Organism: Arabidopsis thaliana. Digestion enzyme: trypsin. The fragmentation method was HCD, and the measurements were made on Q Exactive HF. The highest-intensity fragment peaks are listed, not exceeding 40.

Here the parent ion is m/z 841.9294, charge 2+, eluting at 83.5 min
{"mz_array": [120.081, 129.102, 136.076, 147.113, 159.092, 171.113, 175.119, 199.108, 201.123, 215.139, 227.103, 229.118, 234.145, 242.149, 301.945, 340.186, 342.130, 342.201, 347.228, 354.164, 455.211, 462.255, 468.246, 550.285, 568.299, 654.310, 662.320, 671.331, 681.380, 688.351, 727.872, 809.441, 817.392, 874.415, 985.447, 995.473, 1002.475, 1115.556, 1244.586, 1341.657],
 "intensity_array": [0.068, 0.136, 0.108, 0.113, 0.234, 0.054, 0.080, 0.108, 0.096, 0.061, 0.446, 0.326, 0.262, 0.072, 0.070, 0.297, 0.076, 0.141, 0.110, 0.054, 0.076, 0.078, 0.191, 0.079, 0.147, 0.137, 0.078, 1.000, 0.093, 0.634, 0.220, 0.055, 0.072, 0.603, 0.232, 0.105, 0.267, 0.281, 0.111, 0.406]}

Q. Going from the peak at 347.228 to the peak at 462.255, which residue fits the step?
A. Peak-to-peak difference 115.027; matches aspartate (D), residue mass 115.027.

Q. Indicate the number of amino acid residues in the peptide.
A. 15 amino acid residues.

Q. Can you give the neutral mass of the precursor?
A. Taking the proton mass 1.00728 off the m/z and then multiplying by 2 gives 1681.844 Da.

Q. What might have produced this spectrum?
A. LDLPELQGEPEDISK
Match probability: 99%

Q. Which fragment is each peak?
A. 671.331 -> y12++, 688.351 -> y6, 874.415 -> y8, 227.103 -> int PE, 1341.657 -> y12, 229.118 -> b2, 340.186 -> int LPE, 1115.556 -> y10, 1002.475 -> y9, 234.145 -> y2, 985.447 -> y9-NH3, 727.872 -> y13++, 468.246 -> int PELQ, 568.299 -> b5, 342.201 -> b3, 654.310 -> int PELQGE, 129.102 -> y1-H2O, 147.113 -> y1, 347.228 -> y3, 199.108 -> int PE-CO, 201.123 -> a2, 681.380 -> b6, 550.285 -> b5-H2O, 462.255 -> y4, 662.320 -> y12-H2O++, 455.211 -> int DLPE, 342.130 -> int PED, 242.149 -> int LQ, 817.392 -> y7, 809.441 -> b7